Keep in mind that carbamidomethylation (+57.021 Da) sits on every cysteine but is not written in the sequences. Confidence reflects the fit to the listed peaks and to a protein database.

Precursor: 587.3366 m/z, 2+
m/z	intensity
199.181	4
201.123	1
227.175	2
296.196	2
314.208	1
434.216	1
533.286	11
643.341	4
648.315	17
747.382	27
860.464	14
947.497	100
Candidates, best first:
1. LLSLVDVMQR, 99%
Mods: none
Molecular formula: C51H92N14O15S
Intensity explained: 98%
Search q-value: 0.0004
Protein match: von Willebrand factor (VWF, P04275)
Order not fixed by the main ion series: M8-R10
Fragment assignments:
mz,ion
199.181,a2
201.123,LS internal
227.175,b2
296.196,b3-H2O
314.208,b3
434.216,y3
533.286,y4
648.315,y5
747.382,y6
860.464,y7
947.497,y8

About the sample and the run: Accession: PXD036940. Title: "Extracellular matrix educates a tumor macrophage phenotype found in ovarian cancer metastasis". This one is from Homo sapiens. Decellularized tissue sections; ECM enriched, solubilized in 8 M urea, reduced, alkylated, Lys-C and trypsin digested; label-free nanoUPLC-MS/MS (Orbitrap), Mascot search. Recorded for this sample: clinical group: ovarian cancer metastasis; extract: ECM enrichment, urea solubilization, trypsin digest. Proteolysis: trypsin. Acquired on Q Exactive.